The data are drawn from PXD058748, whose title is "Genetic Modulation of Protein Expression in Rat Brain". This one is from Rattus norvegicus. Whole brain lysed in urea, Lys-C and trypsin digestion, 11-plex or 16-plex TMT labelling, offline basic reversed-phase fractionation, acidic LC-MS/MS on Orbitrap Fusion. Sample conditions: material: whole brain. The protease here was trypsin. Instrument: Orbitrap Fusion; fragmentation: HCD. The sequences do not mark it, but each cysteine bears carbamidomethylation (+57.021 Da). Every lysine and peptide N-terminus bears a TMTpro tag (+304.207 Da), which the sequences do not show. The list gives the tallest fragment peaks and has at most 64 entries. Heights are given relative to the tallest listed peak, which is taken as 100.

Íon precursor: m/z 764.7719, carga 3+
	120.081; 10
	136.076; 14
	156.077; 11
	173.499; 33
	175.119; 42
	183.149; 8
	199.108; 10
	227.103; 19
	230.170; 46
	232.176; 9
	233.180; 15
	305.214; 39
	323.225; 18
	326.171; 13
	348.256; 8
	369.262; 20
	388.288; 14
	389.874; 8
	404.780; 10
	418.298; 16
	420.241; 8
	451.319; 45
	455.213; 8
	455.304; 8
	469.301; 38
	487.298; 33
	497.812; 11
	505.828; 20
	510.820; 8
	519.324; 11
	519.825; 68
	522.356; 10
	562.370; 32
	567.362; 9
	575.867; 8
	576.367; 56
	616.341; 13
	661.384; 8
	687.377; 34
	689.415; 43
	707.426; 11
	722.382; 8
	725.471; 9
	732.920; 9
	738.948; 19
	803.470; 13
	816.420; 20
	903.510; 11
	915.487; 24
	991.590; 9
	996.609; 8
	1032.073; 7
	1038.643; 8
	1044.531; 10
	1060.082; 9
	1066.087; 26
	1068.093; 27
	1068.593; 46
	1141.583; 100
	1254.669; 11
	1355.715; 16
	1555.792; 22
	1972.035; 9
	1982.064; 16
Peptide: KAETLPEVEAELAQR
Certainty: 99%
PTMs: only the fixed ones
Molecular formula: C88[13C]14H172N22[15N]4O32
Monoisotopic mass: 2291.2982 Da
Explained intensity: 56%
Cleavages seen: 12 of 14
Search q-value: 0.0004
Identified fragments:
- y1, 175.119
- y4, 487.298
- y5, 616.341
- y6, 687.377
- y7, 816.420
- y8, 915.487
- y9, 1044.531
- y10, 1141.583
- y11, 1254.669
- y12, 1355.715
- y14, 1555.792
- b1(2+), 369.262
- b2(2+), 404.780
- b3(2+), 469.301
- b4, 1038.643
- b4(2+), 519.825
- b5(2+), 576.367
- b7(2+), 689.415
- b8(2+), 738.948
- b9(2+), 803.470
- b11(2+), 903.510
- b4-18(2+), 510.820
- b5-18(2+), 567.362
- internal PE-28, 199.108
- internal PE, 227.103
- internal PEV, 326.171
- internal PEVE, 455.213
- intact tag, 305.214